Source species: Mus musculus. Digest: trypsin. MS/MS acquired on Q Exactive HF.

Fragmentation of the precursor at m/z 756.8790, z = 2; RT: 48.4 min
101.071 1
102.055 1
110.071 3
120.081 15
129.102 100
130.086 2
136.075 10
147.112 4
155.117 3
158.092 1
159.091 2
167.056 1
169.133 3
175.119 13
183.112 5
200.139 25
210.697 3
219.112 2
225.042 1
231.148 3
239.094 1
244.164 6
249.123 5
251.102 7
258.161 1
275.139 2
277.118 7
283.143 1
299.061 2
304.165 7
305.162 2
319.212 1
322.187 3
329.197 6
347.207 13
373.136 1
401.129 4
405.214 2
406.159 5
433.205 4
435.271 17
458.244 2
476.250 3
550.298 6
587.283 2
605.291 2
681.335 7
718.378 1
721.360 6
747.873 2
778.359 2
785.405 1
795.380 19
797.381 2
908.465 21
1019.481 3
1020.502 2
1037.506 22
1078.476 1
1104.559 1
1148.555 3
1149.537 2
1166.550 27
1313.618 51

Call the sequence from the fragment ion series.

The precursor sits at m/z 756.8790 with charge 2+, so the neutral mass is 1511.743 Da.

Reading from the C-terminal end, the y series starts at water plus a proton (19.018):
y1 175.119: +156.101 = R
y2 322.187: +147.068 = F
y3 435.271: +113.084 = L/I
y4 550.298: +115.027 = D
y5 681.335: +131.037 = M
y6 795.380: +114.045 = N
y7 908.465: +113.085 = L/I
y8 1037.506: +129.041 = E
y9 1166.550: +129.044 = E
y10 1313.618: +147.068 = F
What is left from the last y ion to MH+: 199.13 = tentatively A + K, order unknown

The b-ion series, read from the N-terminus, with a start of 1.007 (one proton):
b2 200.139: +199.132 = tentatively A + K, order unknown
b3 347.207: +147.068 = F
b4 476.250: +129.043 = E
b5 605.291: +129.041 = E
b6 718.378: +113.087 = L/I
b? 1078.476: +360.098 = an unread stretch
Step from the last b ion to MH+ less water: 416.26 = an unread stretch

Result: [gap 199.132]FEELNMDLFR, incomplete where a mass is shown. Leu and Ile weigh the same, so both are written L.

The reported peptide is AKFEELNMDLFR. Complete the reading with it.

- AK: calculated 199.132, observed 199.132
The whole peptide comes to 1511.744 Da, against 1511.743 measured.

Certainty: confident
Identified fragments:
175.119,y1
322.187,y2
435.271,y3
550.298,y4
681.335,y5
795.380,y6
908.465,y7
1037.506,y8
1166.550,y9
1313.618,y10
721.360,y11(2+)
200.139,b2
347.207,b3
476.250,b4
605.291,b5
718.378,b6
1078.476,b9
158.092,y1-17
305.162,y2-17
778.359,y6-17
183.112,b2-17
329.197,b3-18
458.244,b4-18
587.283,b5-18
319.212,a3
747.873,prec-18(2+)
249.123,int(FE-28)
277.118,int(FE)
405.214,int(KFE)
406.159,int(FEE)
102.055,imm. E
120.081,imm. F